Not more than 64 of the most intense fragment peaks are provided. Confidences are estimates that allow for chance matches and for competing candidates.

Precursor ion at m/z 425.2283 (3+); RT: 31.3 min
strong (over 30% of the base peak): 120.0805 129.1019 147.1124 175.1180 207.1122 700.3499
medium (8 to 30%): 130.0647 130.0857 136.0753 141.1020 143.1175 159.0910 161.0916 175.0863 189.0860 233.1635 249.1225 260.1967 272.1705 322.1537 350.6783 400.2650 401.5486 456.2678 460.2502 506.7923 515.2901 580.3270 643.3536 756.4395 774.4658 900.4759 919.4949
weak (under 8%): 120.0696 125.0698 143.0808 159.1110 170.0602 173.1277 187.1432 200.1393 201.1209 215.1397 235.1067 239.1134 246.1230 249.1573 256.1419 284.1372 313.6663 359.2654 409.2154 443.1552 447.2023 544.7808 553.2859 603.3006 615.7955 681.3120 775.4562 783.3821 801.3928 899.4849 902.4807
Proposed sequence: APWYIQDKPR - 99%
Intensity explained: 24%
Cleavages seen: 9 of 9
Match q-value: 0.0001
Protein's organism: Arabidopsis thaliana
Precursor neutral mass: 1272.663 Da
Order not fixed by the main ion series: none
Assigned peaks: 175.1180 (y1) | 272.1705 (y2) | 400.2650 (y3) | 515.2901 (y4) | 643.3536 (y5) | 756.4395 (y6) | 919.4949 (y7) | 460.2502 (y7^2+) | 553.2859 (y8^2+) | 401.5486 (y9^3+) | 313.6663 (y5-17^2+) | 544.7808 (y8-17^2+) | 141.1020 (a2) | 447.2023 (internal PWY) | 136.0753 (immonium Y) | 159.0910 (immonium W)

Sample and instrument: Organism: Arabidopsis thaliana. Proteolysis: trypsin. Run on Orbitrap Exploris 480, fragmented with HCD.